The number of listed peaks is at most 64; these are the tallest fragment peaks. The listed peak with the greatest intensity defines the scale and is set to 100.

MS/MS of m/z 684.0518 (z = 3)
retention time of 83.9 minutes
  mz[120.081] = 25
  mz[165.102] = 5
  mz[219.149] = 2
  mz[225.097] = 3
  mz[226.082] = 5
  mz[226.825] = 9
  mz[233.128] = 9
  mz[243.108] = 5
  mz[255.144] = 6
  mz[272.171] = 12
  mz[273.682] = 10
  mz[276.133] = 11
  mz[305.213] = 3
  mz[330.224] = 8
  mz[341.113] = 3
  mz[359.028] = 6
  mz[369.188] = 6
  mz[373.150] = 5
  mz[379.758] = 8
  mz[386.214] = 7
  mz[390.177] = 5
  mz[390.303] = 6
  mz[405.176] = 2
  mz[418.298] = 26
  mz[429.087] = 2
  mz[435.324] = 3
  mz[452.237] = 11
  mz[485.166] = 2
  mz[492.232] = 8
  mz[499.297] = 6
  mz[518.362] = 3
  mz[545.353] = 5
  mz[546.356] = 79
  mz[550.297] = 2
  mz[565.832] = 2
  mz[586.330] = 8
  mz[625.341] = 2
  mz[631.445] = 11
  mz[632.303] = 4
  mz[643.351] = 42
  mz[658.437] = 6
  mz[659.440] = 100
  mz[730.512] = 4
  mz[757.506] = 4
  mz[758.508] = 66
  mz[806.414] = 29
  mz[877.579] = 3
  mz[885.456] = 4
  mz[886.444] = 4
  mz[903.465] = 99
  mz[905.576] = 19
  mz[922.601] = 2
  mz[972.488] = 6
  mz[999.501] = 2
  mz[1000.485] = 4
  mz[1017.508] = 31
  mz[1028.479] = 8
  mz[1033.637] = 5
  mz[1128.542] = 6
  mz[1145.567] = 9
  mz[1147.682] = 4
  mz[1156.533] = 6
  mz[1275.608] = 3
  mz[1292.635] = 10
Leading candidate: [TMTpro]-IQIVFQNPYGSLNPR
Certainty: 99%
Formula: C88[13C]7H149N23[15N]2O25 | Bonds covered: 13 of 14 | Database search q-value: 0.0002 | Neutral mass: 2049.134 Da | Residues the ladder does not order: P14-R15
Peak assignments:
  mz[120.081] = 25 = imm F
  mz[165.102] = 5 = unassigned
  mz[219.149] = 2 = unassigned
  mz[225.097] = 3 = unassigned
  mz[226.082] = 5 = unassigned
  mz[226.825] = 9 = unassigned
  mz[233.128] = 9 = unassigned
  mz[243.108] = 5 = int QN
  mz[255.144] = 6 = y2-NH3
  mz[272.171] = 12 = y2
  mz[273.682] = 10 = unassigned
  mz[276.133] = 11 = int FQ
  mz[305.213] = 3 = tag ion
  mz[330.224] = 8 = unassigned
  mz[341.113] = 3 = unassigned
  mz[359.028] = 6 = unassigned
  mz[369.188] = 6 = y3-NH3
  mz[373.150] = 5 = unassigned
  mz[379.758] = 8 = unassigned
  mz[386.214] = 7 = y3
  mz[390.177] = 5 = int FQN
  mz[390.303] = 6 = a1
  mz[405.176] = 2 = int PYGS
  mz[418.298] = 26 = b1
  mz[429.087] = 2 = unassigned
  mz[435.324] = 3 = unassigned
  mz[452.237] = 11 = y8++
  mz[485.166] = 2 = unassigned
  mz[492.232] = 8 = unassigned
  mz[499.297] = 6 = y4
  mz[518.362] = 3 = a2
  mz[545.353] = 5 = unassigned
  mz[546.356] = 79 = b2
  mz[550.297] = 2 = unassigned
  mz[565.832] = 2 = unassigned
  mz[586.330] = 8 = y5
  mz[625.341] = 2 = y6-H2O
  mz[631.445] = 11 = a3
  mz[632.303] = 4 = int PYGSLN
  mz[643.351] = 42 = y6
  mz[658.437] = 6 = unassigned
  mz[659.440] = 100 = b3
  mz[730.512] = 4 = a4
  mz[757.506] = 4 = unassigned
  mz[758.508] = 66 = b4
  mz[806.414] = 29 = y7
  mz[877.579] = 3 = a5
  mz[885.456] = 4 = y8-H2O
  mz[886.444] = 4 = y8-NH3
  mz[903.465] = 99 = y8
  mz[905.576] = 19 = b5
  mz[922.601] = 2 = unassigned
  mz[972.488] = 6 = unassigned
  mz[999.501] = 2 = y9-H2O
  mz[1000.485] = 4 = y9-NH3
  mz[1017.508] = 31 = y9
  mz[1028.479] = 8 = unassigned
  mz[1033.637] = 5 = b6
  mz[1128.542] = 6 = y10-NH3
  mz[1145.567] = 9 = y10
  mz[1147.682] = 4 = b7
  mz[1156.533] = 6 = unassigned
  mz[1275.608] = 3 = y11-NH3
  mz[1292.635] = 10 = y11

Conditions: The protease here was trypsin. Run on Orbitrap Fusion Lumos.